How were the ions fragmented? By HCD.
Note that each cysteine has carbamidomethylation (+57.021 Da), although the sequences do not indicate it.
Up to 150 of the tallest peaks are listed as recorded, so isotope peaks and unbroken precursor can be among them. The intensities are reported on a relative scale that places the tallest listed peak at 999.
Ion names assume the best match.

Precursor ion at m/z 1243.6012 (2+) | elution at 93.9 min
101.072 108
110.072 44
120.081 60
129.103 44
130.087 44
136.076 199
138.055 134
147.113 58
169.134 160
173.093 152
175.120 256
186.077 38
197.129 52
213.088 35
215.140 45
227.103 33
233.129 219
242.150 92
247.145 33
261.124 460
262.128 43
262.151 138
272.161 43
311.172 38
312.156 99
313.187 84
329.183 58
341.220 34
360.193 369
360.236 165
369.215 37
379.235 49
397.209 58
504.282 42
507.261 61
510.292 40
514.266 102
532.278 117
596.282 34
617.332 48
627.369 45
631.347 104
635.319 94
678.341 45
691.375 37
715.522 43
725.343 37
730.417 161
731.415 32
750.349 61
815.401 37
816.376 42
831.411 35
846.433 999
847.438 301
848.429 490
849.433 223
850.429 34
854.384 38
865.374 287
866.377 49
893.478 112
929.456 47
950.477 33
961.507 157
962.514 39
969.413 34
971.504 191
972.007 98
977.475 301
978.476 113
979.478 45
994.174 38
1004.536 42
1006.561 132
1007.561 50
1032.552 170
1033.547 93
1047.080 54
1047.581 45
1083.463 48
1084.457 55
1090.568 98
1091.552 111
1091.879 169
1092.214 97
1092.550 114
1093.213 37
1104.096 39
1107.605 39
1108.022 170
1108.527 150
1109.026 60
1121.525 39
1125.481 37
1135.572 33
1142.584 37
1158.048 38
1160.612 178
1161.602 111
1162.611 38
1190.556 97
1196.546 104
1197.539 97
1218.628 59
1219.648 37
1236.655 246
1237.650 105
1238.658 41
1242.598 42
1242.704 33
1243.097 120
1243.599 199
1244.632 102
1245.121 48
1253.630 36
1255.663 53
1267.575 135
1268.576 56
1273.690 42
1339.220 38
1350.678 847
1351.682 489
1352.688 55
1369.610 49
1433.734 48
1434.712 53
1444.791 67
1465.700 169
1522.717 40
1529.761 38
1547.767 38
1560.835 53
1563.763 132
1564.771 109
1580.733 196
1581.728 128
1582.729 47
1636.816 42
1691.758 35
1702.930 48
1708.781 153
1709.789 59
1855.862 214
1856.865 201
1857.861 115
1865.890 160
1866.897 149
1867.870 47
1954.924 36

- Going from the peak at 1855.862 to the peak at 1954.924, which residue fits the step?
  The difference is 99.062, which corresponds to valine (V), residue mass 99.068.

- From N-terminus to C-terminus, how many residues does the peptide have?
  22 residues in total.

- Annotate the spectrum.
  175.120 (y1 +R); 262.151 (y2 +S); 504.282 (y4 +LE); 678.341 (y6 +SS); 846.433 (y8 +PA); 977.475 (y9 +M); 1090.568 (y10 +L); 1253.630 (y11 +Y); 1350.678 (y12 +P); 1465.700 (y13 +D); 1580.733 (y14 +D); 1708.781 (y15 +Q); 1855.862 (y16 +F); 1954.924 (y17 +V); 1108.022 (y19^2 +PY); 173.093 (b2 +TA); 272.161 (b3 +V); 369.215 (b4 +P); 532.278 (b5 +Y); 631.347 (b6 +V); 1691.758 (y15-17); 514.266 (b5-18); 341.220 (a4); 1243.599 (prec^2); 360.193 (VPY internal); 507.261 (PYVF internal); 635.319 (PYVFQ internal); 750.349 (PYVFQD internal); 101.072 (Q immonium); 120.081 (F immonium); 136.076 (Y immonium); 847.438 (y8 M+1); 978.476 (y9 M+1); 979.478 (y9 M+2); 1108.527 (y19^2 M+1); 1109.026 (y19^2 M+2); 1351.682 (y12 M+1); 1352.688 (y12 M+2); 1581.728 (y14 M+1); 1582.729 (y14 M+2); 1709.789 (y15 M+1); 1856.865 (y16 M+1); 1857.861 (y16 M+2)

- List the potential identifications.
  TAVPYVFQDDPYLMPASSLESR (confidence 0.99)